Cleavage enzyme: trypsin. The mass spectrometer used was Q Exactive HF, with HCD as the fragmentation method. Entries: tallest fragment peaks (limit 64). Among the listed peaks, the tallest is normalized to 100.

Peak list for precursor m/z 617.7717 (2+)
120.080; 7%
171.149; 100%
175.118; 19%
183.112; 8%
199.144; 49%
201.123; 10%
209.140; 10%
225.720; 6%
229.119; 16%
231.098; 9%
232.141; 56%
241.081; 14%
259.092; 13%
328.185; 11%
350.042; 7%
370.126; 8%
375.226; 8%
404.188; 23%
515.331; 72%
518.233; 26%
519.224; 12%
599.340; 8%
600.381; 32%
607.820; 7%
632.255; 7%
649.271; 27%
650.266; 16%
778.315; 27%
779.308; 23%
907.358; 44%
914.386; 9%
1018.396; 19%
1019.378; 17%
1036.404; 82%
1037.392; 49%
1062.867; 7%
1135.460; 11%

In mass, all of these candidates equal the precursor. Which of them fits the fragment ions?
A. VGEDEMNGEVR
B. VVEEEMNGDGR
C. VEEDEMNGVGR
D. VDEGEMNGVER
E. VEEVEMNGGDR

VVEEEMNGDGR, option B.

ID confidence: 0.99
Explained peaks:
a2	171.15
y1	175.12
b2	199.14
VE-CO internal	201.12
VE internal	229.12
EE-CO internal	231.10
y2	232.14
EE-H2O internal	241.08
EE internal	259.09
b3	328.19
y4	404.19
y5	518.23
y6	649.27
y7	778.32
y8	907.36
y9-H2O	1018.40
y9-NH3	1019.38
y9	1036.40
y10	1135.46